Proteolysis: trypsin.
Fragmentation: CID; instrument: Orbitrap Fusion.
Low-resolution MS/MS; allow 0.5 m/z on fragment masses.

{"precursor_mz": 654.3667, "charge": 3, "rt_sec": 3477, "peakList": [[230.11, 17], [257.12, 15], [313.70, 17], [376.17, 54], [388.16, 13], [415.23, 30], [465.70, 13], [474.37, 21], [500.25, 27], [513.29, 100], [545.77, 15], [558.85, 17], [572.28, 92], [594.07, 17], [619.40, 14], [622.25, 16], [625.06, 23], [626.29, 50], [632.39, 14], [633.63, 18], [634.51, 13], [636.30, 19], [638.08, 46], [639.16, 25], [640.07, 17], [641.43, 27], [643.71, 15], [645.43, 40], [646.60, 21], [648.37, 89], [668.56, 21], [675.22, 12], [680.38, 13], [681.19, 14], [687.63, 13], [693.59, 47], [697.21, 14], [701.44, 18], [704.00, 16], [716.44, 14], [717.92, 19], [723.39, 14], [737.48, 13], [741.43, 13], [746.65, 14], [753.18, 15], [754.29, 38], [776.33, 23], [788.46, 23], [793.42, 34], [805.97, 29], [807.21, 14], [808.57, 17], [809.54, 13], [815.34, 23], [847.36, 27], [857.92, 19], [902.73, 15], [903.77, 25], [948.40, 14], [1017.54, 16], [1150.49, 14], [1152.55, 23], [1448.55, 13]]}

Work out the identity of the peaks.
* 257.12 = y2++
* 313.70 = y3++
* 376.17 = y1
* 388.16 = b2
* 415.23 = b7-H2O++
* 465.70 = b8-H2O++
* 513.29 = y2
* 545.77 = b9-H2O++
* 626.29 = y3
* 643.71 = y9++
* 648.37 = p-H2O+++
* 668.56 = b11++
* 675.22 = b5
* 754.29 = y4
* 776.33 = b6
* 793.42 = b13++
* 847.36 = b7
* 948.40 = b8
* 1448.55 = b12

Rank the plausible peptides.
[TMT6plex]-GTVTSTATC[Carbamidomethyl]VQLHK[TMT6plex]
Posterior probability: 99%